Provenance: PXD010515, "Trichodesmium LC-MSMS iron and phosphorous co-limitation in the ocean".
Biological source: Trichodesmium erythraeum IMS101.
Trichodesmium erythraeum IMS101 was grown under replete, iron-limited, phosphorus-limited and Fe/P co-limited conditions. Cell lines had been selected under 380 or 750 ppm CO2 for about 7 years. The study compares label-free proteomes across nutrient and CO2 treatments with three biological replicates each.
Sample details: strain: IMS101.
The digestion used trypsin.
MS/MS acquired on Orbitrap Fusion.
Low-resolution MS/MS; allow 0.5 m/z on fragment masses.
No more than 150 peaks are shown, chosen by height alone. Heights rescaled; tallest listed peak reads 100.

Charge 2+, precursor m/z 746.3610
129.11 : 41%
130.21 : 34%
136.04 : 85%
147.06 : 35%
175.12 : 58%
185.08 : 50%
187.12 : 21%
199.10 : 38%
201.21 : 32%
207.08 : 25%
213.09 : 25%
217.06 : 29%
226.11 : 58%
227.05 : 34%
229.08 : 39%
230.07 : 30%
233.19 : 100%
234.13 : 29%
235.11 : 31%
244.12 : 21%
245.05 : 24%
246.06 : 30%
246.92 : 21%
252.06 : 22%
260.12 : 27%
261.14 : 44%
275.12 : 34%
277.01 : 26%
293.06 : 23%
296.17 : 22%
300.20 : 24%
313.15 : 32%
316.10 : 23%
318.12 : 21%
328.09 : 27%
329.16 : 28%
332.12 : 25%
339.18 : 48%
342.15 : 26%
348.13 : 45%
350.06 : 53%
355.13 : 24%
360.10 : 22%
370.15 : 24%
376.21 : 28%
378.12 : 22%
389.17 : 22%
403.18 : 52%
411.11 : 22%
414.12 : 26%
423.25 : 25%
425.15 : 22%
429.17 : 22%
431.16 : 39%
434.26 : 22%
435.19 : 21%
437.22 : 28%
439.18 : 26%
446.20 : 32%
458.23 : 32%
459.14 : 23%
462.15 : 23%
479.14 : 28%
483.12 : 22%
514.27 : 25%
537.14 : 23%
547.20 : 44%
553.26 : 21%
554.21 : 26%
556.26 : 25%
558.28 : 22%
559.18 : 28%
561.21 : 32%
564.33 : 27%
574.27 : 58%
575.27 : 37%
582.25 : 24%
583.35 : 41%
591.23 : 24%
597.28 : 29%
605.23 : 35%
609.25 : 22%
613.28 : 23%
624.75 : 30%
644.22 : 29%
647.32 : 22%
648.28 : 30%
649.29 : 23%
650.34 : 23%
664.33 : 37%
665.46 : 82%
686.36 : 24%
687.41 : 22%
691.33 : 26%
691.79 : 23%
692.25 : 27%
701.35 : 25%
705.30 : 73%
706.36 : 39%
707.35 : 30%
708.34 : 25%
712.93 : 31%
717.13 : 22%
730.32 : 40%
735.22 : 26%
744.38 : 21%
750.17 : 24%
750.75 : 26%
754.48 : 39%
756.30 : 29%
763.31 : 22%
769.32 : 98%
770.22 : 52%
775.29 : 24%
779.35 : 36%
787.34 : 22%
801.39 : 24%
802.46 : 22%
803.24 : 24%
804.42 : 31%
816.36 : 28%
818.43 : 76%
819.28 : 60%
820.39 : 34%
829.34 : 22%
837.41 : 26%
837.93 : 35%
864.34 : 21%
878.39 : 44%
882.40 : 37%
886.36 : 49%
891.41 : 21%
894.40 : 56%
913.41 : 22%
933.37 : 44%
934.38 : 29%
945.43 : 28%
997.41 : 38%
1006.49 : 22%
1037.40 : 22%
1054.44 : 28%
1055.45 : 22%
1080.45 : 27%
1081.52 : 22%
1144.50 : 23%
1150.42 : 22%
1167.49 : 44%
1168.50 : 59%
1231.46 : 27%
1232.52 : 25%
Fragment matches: 175.12 = y1, 769.32 = y7, 882.40 = y8, 997.41 = y9, 1144.50 = y10, 1231.46 = y11, 261.14 = b2, 348.13 = b3, 233.19 = a2, 582.25 = a5, 770.22 = y7 iso1, 1232.52 = y11 iso1
Assignment: LFSFDLGTSM(ox)TTR
Chance of being right: 90%
Formula: C65H102N16O22S; Mass error: -0.1 ppm; Bonds covered: 6 of 12; Protein: Binding-protein-dependent transport systems inner membrane component (Tery_1382, Q115Y5); Location: 78-90; Species: Trichodesmium erythraeum; Observed mass: 1490.707 Da